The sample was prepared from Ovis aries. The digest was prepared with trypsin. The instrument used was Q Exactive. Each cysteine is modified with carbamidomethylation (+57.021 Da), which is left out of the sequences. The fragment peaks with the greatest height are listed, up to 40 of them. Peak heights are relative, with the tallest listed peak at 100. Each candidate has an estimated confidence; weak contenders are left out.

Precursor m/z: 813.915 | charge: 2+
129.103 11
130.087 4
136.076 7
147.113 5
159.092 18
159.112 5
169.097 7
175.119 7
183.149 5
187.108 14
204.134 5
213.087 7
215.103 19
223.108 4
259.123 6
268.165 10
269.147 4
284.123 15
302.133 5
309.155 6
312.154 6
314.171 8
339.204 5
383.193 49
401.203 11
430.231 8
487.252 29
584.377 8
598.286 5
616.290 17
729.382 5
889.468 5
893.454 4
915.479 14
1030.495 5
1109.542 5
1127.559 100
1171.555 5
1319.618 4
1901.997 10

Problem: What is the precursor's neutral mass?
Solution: 1625.815 Da = 2 × (m/z − 1.00728).

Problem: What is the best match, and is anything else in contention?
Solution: VDVSVPDVSIEGPEGK
How sure: confident, 99%
Competing matches: -

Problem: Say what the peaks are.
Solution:
147.113 → y1
204.134 → y2
430.231 → y4
487.252 → y5
616.290 → y6
729.382 → y7
915.479 → y9
1030.495 → y10
1127.559 → y11
215.103 → b2
314.171 → b3
401.203 → b4
129.103 → y1-H2O
130.087 → y1-NH3
598.286 → y6-H2O
1109.542 → y11-H2O
383.193 → b4-H2O
187.108 → a2
213.087 → int(PD)
284.123 → int(EGP)
302.133 → int(DVS)
312.154 → int(VPD)

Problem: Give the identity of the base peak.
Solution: m/z: 1127.559 | Ion: y11 | Description: the last 11 residues (PDVSIEGPEGK), charge 1+

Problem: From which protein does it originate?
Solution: PDZ domain-containing protein (JEQ12_011133, A0A835ZU67), residues 831 to 846; the same sequence is also encoded elsewhere (other genes: 1).

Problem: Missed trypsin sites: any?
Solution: It has none.